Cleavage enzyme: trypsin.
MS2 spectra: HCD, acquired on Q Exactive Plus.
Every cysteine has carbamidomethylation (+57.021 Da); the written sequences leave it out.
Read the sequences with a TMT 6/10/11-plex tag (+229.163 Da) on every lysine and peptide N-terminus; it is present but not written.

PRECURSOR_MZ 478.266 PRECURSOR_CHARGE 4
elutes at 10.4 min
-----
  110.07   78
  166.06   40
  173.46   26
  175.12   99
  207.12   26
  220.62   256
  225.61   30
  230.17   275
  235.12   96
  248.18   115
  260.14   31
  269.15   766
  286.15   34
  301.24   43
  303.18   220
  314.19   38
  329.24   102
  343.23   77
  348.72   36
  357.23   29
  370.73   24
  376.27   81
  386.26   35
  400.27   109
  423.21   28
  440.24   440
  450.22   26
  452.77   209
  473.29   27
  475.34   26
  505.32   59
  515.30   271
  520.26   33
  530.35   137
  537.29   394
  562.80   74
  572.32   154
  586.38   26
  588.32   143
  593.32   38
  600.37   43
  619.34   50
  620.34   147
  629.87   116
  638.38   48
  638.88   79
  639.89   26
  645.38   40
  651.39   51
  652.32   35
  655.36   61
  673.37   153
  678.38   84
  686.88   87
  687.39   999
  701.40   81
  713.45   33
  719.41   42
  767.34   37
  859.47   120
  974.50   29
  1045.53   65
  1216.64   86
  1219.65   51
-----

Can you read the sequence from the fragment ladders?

In neutral form, the 4+ precursor at m/z 478.266 has a mass of 1909.035 Da.

Start at 19.018 (water plus a proton) and follow the y series from the C-terminus:
y1 175.12: +156.10 = R
y2 303.18: +128.06 = Q
y3 440.24: +137.06 = H
y4 537.29: +97.05 = P
y5 652.32: +115.03 = D
y6 767.34: +115.02 = D
Subtracting the last y ion from MH+: 1142.70 = an unread stretch

Take a proton (1.007) as the start and read the b series from the N-terminus:
b1 329.24: +328.23 = V with the terminal +229.16
b2 400.27: +71.03 = A
b3 515.30: +115.03 = a gap consistent with D
b4 572.32: +57.02 = G
b5 673.37: +101.05 = T

The complement of y 767.34 lies 470.34 from b 673.37: tentatively K(+229.16) + L/I, order unknown

Partial sequence: VA(115.03 Da)GT(470.34 Da)DDPHQR.

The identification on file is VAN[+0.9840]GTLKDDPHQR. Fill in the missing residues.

115.03: N[+0.9840], 115.027 by calculation
470.34: LK[+229.1629], 470.342 by calculation
Peptide mass: 1909.042 Da (calculated).

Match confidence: 0.99
Fragment ions: [(110.07, "imm(H)"), (175.12, "y1+"), (207.12, "PH-CO internal"), (220.62, "y3++"), (230.17, "cleaved tag"), (235.12, "PH internal"), (269.15, "y4++"), (286.15, "y2-NH3+"), (301.24, "a1+"), (303.18, "y2+"), (329.24, "b1+"), (400.27, "b2+"), (423.21, "y3-NH3+"), (440.24, "y3+"), (473.29, "KD internal"), (515.30, "b3+"), (520.26, "y4-NH3+"), (537.29, "y4+"), (562.80, "y7++"), (572.32, "b4+"), (586.38, "LKD internal"), (588.32, "KDD internal"), (619.34, "y8++"), (629.87, "b8++"), (645.38, "a5+"), (652.32, "y5+"), (655.36, "b5-H2O+"), (673.37, "b5+"), (678.38, "b9-H2O++"), (687.39, "b9++"), (701.40, "LKDD internal"), (767.34, "y6+"), (859.47, "b12-H2O++")]